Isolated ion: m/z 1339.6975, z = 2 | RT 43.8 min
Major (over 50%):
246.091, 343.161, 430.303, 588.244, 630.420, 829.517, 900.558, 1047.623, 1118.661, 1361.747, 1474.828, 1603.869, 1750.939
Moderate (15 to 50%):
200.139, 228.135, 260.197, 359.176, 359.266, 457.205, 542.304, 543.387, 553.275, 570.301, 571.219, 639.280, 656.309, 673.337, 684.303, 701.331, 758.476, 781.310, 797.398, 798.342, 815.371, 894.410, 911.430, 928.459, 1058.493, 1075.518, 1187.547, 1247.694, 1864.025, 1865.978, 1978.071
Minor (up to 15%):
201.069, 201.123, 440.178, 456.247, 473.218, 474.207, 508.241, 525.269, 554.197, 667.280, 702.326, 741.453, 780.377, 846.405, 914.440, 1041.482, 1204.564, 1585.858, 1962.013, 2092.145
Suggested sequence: MNLNDINLFELNEAFAAQSLAVLK - possible, 45% / MNLNDINLFELNEAFAAQSIAVLK - possible, 40% / MNINDINLFELNEAFAAQSIAVLK - unlikely, 10%
Mass alone cannot separate the I and L versions.
Neutral mass: 2677.380 Da
Fragment ions (top candidate): 200.139 (NL-CO internal), 201.123 (SL internal), 228.135 (NL internal), 246.091 (b2), 260.197 (y2), 343.161 (LND internal), 359.176 (b3), 359.266 (y3), 430.303 (y4), 456.247 (LNDI internal), 457.205 (NLND internal), 473.218 (b4), 543.387 (y5), 571.219 (b5-NH3), 588.244 (b5), 630.420 (y6), 673.337 (a6), 684.303 (b6-NH3), 701.331 (b6), 741.453 (y7-NH3), 758.476 (y7), 798.342 (b7-NH3), 815.371 (b7), 829.517 (y8), 900.558 (y9), 911.430 (b8-NH3), 928.459 (b8), 1047.623 (y10), 1058.493 (b9-NH3), 1075.518 (b9), 1118.661 (y11), 1187.547 (b10-NH3), 1204.564 (b10), 1247.694 (y12), 1361.747 (y13), 1474.828 (y14), 1585.858 (y15-H2O), 1603.869 (y15), 1750.939 (y16), 1864.025 (y17), 1978.071 (y18)

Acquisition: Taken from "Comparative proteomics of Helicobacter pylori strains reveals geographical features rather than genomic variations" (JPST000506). Recorded for this sample: organism: Helicobacter pylori. The proteins had been digested by trypsin.